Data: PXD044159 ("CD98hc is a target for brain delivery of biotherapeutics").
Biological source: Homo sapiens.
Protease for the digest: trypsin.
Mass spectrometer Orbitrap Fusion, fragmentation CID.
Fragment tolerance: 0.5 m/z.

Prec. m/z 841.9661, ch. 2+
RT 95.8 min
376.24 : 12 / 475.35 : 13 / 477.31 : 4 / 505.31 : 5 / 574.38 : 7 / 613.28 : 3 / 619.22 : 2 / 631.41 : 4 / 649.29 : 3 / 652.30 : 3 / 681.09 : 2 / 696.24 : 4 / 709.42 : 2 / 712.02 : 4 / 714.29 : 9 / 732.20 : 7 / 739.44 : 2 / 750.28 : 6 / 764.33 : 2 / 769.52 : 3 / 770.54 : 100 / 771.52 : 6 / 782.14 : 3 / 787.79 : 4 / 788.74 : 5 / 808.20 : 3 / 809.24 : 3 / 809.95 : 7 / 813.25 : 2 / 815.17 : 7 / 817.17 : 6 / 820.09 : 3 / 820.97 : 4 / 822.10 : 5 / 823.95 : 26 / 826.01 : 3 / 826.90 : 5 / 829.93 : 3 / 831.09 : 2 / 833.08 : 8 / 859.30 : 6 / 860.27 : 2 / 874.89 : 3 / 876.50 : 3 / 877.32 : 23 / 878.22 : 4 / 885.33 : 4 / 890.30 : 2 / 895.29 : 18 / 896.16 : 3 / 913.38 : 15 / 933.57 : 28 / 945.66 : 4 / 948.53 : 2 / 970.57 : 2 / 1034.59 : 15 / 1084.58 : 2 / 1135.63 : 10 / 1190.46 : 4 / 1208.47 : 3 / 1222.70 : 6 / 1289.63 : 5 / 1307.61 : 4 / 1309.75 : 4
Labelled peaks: {"y1": 376.24, "y2": 475.35, "y3": 574.38, "b6": 649.29, "b7-H2O": 732.20, "b7": 750.28, "y5": 770.54, "y5 13C": 771.52, "p-H2O++": 833.08, "a8": 885.33, "b8-H2O": 895.29, "b8-H2O 13C": 896.16, "b8": 913.38, "y6": 933.57, "y7": 1034.59, "y8": 1135.63, "b11-H2O": 1190.46, "b11": 1208.47, "y9": 1222.70, "b12-H2O": 1289.63, "b12": 1307.61, "y10": 1309.75}
Suggested sequence: EMLSSTTYPVVVK[+229.1629] (0.99)
PTMs: a TMT 6/10/11-plex tag on K13
Matched intensity: 59%
Cleavages seen: 9 of 12
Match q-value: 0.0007
Protein match: Synapsin-1 (SYN1, P17600)
Organism: Homo sapiens
Observed mass: 1681.918 Da
Order taken from the database: E1-L3, P9-V10